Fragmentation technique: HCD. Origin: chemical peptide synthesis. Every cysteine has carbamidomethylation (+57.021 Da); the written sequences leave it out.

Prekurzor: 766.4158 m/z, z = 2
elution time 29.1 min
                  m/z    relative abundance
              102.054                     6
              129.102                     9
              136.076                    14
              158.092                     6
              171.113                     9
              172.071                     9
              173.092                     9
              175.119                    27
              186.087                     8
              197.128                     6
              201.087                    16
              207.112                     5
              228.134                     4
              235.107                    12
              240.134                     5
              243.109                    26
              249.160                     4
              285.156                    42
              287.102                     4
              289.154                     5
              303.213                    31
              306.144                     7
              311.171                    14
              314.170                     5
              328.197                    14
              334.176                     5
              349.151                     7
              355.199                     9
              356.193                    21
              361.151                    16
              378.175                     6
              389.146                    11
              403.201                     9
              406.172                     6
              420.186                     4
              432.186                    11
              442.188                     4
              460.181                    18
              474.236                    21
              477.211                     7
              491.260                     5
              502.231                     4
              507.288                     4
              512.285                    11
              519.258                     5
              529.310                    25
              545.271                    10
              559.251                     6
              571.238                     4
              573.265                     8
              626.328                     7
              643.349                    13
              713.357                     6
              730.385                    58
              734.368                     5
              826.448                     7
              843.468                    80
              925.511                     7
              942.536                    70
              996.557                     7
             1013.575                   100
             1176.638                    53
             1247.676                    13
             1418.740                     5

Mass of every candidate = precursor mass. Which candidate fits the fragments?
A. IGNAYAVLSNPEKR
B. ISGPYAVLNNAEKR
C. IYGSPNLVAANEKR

Candidate A. How many b and y ions does each candidate match? 16 for A, 4 for B and 4 for C.

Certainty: firm
Fragment assignments: 102.054: E immonium, 136.076: Y immonium, 158.092: y1-NH3, 171.113: b2, 172.071: int. GN, 175.119: y1, 186.087: int. NA, 207.112: int. AY-CO, 235.107: int. AY, 243.109: int. GNA, 285.156: b3, 303.213: y2, 306.144: int. AYA, 328.197: a4, 334.176: int. YAV, 349.151: int. NAY, 355.199: int. PEK, 356.193: b4, 406.172: int. GNAY, 420.186: int. NAYA, 491.260: a5, 502.231: b5-NH3, 507.288: y9++, 512.285: y4-NH3, 519.258: b5, 529.310: y4, 573.265: b6-NH3, 626.328: y5-NH3, 643.349: y5, 713.357: y6-NH3, 730.385: y6, 826.448: y7-NH3, 843.468: y7, 925.511: y8-NH3, 942.536: y8, 996.557: y9-NH3, 1013.575: y9, 1176.638: y10, 1247.676: y11, 1418.740: y13